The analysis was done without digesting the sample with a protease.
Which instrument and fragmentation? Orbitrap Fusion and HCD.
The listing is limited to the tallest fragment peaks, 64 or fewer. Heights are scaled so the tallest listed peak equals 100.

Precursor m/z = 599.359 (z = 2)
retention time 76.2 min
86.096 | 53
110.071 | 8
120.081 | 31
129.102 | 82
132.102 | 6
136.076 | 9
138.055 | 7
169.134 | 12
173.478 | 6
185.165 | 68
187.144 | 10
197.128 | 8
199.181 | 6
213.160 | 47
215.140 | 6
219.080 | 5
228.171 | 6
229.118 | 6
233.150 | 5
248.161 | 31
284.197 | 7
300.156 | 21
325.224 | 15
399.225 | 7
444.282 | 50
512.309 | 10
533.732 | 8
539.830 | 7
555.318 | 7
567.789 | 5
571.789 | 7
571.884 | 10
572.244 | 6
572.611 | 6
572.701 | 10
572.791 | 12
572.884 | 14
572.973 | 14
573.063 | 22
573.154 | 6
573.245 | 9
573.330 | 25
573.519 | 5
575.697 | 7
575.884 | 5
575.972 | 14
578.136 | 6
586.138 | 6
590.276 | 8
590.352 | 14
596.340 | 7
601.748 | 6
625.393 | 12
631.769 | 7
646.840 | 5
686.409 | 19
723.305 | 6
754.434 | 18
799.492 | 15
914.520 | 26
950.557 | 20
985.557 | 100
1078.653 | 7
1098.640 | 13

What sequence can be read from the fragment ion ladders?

The 2+ precursor at m/z 599.359 corresponds to a neutral mass of 1196.703 Da.

Beginning at water plus a proton (19.018), read the y ions from the C-terminus:
y2 248.161: +229.143 = a gap that could be K + T
y4 444.282: +196.121 = a gap that could be P + V
y5 573.330: +129.048 = E
y6 686.409: +113.079 = L/I
y7 799.492: +113.083 = L/I
y8 914.520: +115.028 = D
y9 985.557: +71.037 = A
y10 1098.640: +113.083 = L/I
Last y ion to whole peptide (MH+): 99.07 = V

Series: b; read from: N-terminus; start: a proton (1.007):
b2 213.160: +212.153 = a gap that could be L/I + V
b3 284.197: +71.037 = A
b4 399.225: +115.028 = D
b5 512.309: +113.084 = L/I
b6 625.393: +113.084 = L/I
b7 754.434: +129.041 = E
b9 950.557: +196.123 = a gap that could be P + V
b10 1078.653: +128.096 = K
What is left from the last b ion to MH+ less water: 101.05 = T

Result: VLADLLE[196.123 Da]KT, incomplete where a mass is shown. Each L may be isoleucine.

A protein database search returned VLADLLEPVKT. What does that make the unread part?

196.123 = PV (calculated 196.121)
The peptide's calculated mass is 1196.702 Da.

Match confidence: 99%
Peak labels: 985.557 [y9+]; 185.165 [a2+]; 86.096 [imm. L/I]; 444.282 [y4+]; 213.160 [b2+]; 248.161 [y2+]; 914.520 [y8+]; 573.330 [y5+]; 300.156 [LAD internal]; 950.557 [b9+]; 686.409 [y6+]; 754.434 [b7+]; 799.492 [y7+]; 325.224 [PVK internal]; 590.352 [parent-H2O++]; 1098.640 [y10+]; 169.134 [PV-CO internal]; 625.393 [b6+]; 512.309 [b5+]; 197.128 [PV internal]; 399.225 [b4+]; 555.318 [y5-H2O+]; 539.830 [b10++]; 284.197 [b3+]; 1078.653 [b10+]; 229.118 [DL internal]; 228.171 [VK internal]